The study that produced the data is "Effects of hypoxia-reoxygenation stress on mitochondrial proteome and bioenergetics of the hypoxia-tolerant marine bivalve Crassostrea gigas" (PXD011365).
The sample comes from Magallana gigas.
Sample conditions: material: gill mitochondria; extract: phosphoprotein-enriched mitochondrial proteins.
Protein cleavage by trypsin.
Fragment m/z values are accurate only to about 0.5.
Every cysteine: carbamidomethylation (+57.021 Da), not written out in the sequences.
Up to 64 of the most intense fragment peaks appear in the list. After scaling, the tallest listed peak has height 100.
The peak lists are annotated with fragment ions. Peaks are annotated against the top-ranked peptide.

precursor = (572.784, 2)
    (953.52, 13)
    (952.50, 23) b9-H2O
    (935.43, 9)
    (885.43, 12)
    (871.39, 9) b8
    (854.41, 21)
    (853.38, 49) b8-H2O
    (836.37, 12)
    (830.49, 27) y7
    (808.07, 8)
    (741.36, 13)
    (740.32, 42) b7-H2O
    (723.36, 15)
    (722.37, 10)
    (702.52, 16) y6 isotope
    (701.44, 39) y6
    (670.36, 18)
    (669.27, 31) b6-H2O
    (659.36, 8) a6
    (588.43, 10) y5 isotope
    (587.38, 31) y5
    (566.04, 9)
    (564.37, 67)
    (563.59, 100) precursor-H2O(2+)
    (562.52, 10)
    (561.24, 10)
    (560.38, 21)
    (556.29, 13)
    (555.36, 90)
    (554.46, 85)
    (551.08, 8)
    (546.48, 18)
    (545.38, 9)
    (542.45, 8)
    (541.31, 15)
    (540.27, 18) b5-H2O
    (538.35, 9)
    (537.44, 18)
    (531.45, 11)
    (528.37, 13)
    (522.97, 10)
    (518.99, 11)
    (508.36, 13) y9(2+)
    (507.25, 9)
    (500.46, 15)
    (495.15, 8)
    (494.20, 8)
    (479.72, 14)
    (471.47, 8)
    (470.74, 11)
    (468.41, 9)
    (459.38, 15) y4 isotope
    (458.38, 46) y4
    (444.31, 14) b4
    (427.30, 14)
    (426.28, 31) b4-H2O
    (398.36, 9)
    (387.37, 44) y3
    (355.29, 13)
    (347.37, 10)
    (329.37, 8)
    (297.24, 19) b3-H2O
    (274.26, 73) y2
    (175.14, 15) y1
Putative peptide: EGQENEAIVR (confidence 99%)
Matched intensity: 49% | Backbone bonds with an ion: 8 of 9 | Taxon: Magallana gigas | Residues whose order the peaks leave open: G2-Q3